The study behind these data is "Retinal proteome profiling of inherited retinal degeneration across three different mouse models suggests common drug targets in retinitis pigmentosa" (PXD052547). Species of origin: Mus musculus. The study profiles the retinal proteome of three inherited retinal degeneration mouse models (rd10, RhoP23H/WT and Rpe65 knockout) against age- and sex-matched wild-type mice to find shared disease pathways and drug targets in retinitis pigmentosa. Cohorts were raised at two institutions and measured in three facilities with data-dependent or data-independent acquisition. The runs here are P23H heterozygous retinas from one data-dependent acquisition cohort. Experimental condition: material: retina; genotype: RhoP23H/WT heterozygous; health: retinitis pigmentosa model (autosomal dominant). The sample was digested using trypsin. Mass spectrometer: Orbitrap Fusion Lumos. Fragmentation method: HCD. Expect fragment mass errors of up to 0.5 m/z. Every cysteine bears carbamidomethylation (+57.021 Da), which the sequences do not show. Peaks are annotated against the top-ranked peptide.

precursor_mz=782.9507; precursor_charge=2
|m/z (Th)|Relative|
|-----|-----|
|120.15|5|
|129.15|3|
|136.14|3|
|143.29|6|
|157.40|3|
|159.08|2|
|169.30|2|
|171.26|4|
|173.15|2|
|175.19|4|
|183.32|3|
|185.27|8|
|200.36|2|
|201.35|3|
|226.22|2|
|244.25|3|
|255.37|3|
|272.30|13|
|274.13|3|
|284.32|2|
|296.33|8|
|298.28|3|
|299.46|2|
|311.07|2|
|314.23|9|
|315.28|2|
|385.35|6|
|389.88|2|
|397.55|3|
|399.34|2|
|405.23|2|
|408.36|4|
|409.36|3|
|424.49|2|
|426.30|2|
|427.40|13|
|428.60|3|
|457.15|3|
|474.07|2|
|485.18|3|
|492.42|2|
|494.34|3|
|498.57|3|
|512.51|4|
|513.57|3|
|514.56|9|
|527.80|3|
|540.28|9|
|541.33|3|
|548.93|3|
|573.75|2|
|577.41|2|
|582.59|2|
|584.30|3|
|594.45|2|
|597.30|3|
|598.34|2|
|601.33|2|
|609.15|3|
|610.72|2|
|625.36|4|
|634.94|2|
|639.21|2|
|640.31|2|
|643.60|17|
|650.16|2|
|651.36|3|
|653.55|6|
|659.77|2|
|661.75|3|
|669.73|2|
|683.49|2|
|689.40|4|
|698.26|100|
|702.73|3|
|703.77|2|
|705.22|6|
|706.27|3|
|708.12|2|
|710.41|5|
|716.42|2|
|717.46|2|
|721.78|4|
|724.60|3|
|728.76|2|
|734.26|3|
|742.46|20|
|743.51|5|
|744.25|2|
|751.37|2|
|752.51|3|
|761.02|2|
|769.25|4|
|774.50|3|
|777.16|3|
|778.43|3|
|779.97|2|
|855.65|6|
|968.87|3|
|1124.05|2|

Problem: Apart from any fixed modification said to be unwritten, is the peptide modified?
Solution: Nope.

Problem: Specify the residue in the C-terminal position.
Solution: R, arginine.

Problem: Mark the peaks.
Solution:
y12^2+ 698.26
y6 742.46
y5 643.60
y2 272.30
y4 514.56
y7 855.65
y3 385.35
a2 143.29
y6 13C 743.51
b2 171.26
y1 175.19

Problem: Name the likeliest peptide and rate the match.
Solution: AVPSELLLVEEIPR [99%]

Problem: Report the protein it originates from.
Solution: Malonate--CoA ligase ACSF3, mitochondrial (Acsf3, Q3URE1), residues 543 to 556.